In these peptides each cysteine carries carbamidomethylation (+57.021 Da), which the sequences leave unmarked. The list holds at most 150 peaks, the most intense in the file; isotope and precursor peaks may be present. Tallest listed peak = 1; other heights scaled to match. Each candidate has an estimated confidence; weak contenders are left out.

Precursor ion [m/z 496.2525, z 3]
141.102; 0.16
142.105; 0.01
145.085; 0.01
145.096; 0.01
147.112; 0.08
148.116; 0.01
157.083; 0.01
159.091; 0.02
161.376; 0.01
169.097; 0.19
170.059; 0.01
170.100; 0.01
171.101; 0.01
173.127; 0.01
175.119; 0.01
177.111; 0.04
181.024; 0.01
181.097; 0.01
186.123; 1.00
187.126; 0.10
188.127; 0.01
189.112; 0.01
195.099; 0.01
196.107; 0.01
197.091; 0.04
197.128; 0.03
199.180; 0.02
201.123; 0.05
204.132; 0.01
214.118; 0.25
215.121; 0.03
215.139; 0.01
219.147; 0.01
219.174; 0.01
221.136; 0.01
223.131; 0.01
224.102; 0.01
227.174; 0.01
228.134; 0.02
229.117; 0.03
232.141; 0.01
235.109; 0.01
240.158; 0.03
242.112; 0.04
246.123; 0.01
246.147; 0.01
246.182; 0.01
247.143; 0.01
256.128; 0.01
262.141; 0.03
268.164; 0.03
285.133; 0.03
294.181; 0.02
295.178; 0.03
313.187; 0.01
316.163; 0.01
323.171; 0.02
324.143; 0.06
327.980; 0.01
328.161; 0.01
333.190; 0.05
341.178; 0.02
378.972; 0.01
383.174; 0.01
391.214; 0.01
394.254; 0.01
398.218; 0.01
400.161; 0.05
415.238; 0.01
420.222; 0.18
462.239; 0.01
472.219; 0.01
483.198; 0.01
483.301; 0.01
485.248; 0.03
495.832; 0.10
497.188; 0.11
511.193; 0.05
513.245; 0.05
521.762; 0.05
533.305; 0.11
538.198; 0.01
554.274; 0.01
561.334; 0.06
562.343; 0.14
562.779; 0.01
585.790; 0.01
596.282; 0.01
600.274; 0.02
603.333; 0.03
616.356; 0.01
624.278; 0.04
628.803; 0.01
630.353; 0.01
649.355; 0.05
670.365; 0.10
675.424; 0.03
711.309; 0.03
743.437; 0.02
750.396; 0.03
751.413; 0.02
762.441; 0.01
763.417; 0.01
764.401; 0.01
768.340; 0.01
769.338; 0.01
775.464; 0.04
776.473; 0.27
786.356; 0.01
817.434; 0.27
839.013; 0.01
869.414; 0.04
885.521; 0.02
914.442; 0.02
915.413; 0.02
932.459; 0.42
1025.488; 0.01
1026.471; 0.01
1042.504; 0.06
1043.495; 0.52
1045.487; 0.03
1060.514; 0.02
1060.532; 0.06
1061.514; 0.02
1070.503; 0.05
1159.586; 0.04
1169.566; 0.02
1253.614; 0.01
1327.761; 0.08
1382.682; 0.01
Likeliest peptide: NVNVQN[Deamidated]FHISWK [99%]
Mods: deamidation on N6; Calculated mass: 1485.7365 Da; Intensity explained: 59%; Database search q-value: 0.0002; Protein: Alpha-actinin-4 (ACTN4, O43707); Organism: Homo sapiens; Residues the ladder does not order: N1-V2
Ion assignments: 186.123 a2, 1043.495 y8-NH3, 932.459 y7, 817.434 y6, 214.118 b2, 420.222 y3, 533.305 y4, 670.365 y5, 187.126 a2 isotope, 147.112 y1, 1042.504 y8-H2O, 201.123 internal IS, 521.762 y8-H2O++, 513.245 internal N[Deamidated]FHI, 333.190 y2, 400.161 internal N[Deamidated]FH, 1159.586 y9, 197.091 b2-NH3, 285.133 internal FH, 485.248 internal FHIS, 215.121 b2 isotope, 159.091 W immonium, 1061.514 y8 isotope, 1060.514 y8, 228.134 internal VQ, 914.442 y7-H2O, 313.187 internal VNV, 328.161 b3, 316.163 y2-NH3, 628.803 y10-NH3++, 398.218 internal FHI, 173.127 internal IS-CO, 148.116 y1 isotope, 196.107 b2-H2O

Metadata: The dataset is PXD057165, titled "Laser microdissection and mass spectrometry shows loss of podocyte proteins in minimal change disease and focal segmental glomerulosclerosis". The origin of the sample is Homo sapiens. Experimental condition: material: kidney glomeruli (laser-microdissected, FFPE biopsy); clinical group: control (time zero kidney transplant). Cleavage enzyme: trypsin. MS/MS acquired on Q Exactive.